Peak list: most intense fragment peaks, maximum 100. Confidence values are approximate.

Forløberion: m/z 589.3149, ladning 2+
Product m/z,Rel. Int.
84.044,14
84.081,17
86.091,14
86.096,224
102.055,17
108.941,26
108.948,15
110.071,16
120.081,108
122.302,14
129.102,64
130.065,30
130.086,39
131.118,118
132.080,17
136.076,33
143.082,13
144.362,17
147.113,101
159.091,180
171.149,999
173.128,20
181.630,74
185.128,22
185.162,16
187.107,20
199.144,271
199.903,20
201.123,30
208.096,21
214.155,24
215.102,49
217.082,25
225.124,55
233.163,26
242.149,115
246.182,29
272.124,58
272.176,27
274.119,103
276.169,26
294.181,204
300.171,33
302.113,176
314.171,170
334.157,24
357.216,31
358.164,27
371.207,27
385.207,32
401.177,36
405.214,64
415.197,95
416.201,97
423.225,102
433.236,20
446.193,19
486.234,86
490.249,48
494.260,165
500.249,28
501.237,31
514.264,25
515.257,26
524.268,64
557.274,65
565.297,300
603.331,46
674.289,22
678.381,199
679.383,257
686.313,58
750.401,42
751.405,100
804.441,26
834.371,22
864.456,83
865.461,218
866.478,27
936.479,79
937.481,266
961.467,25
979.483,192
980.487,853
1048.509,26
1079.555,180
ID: VVDWLAAEFK
Confidence: almost certain
Other possibilities: n/a
Modifications: none | Chemical formula: C57H84N12O15 | Backbone bonds with an ion: 8 of 9 | Neutral mass: 1176.615 Da | Order not fixed by the main ion series: none
Peak assignments:
84.044	imm(E-H2O)
84.081	imm(K-NH3)
86.096	imm(L/I)
102.055	imm(E)
120.081	imm(F)
129.102	y_1-H2O
130.086	y_1-NH3
143.082	int. AA
147.113	y_1
159.091	imm(W)
171.149	a_2
185.128	int. LA
187.107	int. VD-CO
199.144	b_2
215.102	int. VD
272.124	int. AAE
272.176	int. WL-CO
274.119	int. DW-CO
276.169	y_2-H2O
294.181	y_2
300.171	int. WL
302.113	int. DW
314.171	b_3
371.207	int. WLA
385.207	int. LAAE
405.214	y_3-H2O
415.197	int. DWL
423.225	y_3
486.234	int. DWLA
490.249	y_8 2+
494.260	y_4
500.249	b_4
514.264	int. VDWL
565.297	y_5
678.381	y_6
864.456	y_7
961.467	y_8-H2O
979.483	y_8

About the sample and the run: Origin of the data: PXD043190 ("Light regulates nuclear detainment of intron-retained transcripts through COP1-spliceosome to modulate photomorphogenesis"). Biological source: Arabidopsis thaliana. Conditions of this sample: genotype: DCS2 overexpression (YFP tag); treatment: immunoprecipitation bait DCS2 (YFP tag). Proteolysis: trypsin. Acquisition details: instrument Orbitrap Fusion, fragmentation HCD.